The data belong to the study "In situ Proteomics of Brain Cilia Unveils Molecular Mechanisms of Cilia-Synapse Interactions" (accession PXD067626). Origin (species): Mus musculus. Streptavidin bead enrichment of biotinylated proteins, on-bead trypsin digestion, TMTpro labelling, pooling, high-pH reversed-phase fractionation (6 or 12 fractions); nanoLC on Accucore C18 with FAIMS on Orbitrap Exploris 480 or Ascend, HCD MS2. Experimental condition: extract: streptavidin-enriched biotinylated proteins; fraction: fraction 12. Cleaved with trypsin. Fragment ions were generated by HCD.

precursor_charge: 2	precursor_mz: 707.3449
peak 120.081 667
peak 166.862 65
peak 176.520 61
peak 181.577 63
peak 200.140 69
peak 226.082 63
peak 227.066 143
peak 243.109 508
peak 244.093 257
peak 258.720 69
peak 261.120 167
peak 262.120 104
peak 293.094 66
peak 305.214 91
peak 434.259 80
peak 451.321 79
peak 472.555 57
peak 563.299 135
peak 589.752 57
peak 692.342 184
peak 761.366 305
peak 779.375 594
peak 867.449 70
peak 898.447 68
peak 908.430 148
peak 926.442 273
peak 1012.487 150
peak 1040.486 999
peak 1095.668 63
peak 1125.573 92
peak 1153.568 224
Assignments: 1040.486 -> b6, 120.081 -> immonium F, 779.375 -> b4, 243.109 -> y2-18, 761.366 -> b4-18, 926.442 -> b5, 244.093 -> y2-17, 1153.568 -> b7, 692.342 -> b3, 261.120 -> y2, 1012.487 -> a6, 908.430 -> b5-18, 563.299 -> b2, 262.120 -> internal-FN, 1125.573 -> a7, 305.214 -> tag ion, 434.259 -> b1, 898.447 -> a5
Best match: (tmtpro)-EEESFNIQN
Estimated confidence: near certain, 99%
Close rivals: none
Error: +0.6 ppm
Matched intensity: 85%
Bonds covered: 7 of 8
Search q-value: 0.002
Observed mass: 1412.675 Da
Termini: one end was not made by the enzyme
Residues the ladder does not order: Q8-N9